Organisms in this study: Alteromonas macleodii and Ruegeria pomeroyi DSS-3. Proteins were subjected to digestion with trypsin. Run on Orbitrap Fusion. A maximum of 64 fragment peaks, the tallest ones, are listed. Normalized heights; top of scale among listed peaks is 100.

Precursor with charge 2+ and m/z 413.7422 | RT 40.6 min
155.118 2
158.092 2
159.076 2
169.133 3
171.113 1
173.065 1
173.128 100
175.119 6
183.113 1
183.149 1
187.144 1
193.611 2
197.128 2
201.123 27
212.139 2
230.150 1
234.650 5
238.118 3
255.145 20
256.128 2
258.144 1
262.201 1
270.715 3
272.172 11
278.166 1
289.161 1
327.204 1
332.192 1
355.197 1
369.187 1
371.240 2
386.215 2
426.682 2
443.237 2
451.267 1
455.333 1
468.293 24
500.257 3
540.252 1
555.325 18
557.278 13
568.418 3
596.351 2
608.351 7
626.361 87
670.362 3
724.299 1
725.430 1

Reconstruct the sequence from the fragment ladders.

Neutral precursor mass: 825.470 Da, from m/z 413.7422 at charge 2+.

y series, read from the C-terminus, beginning at water plus a proton (19.018):
y1 175.119: +156.101 = R
y2 272.172: +97.053 = P
y3 371.240: +99.068 = V
y4 468.293: +97.053 = P
y6 626.361: +158.068 = a gap (could be A + S, or G + T, in either order)
y7 725.430: +99.069 = V
Spacing between the final y ion and MH+: 101.05 = T

Result: TV{158.068}PVPR, incomplete where a mass is shown.

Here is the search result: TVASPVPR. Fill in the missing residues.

The gap of 158.068 is AS, calculated 158.069.
The whole peptide comes to 825.471 Da, against 825.470 measured.

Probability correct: 99%
Peak annotations:
a2	173.13
y6	626.36
b2	201.12
y4	468.29
y2-17	255.15
y2	272.17
y6-18	608.35
y1	175.12
y4^2	234.65
PV-28 internal	169.13
ASP-18 internal	238.12
PV internal	197.13
AS internal	159.08
y3	371.24
y1-17	158.09
ASP internal	256.13
VA internal	171.11
y4-17	451.27
y7	725.43
VASP internal	355.20
b2-18	183.11
y5^2	278.17
VAS internal	258.14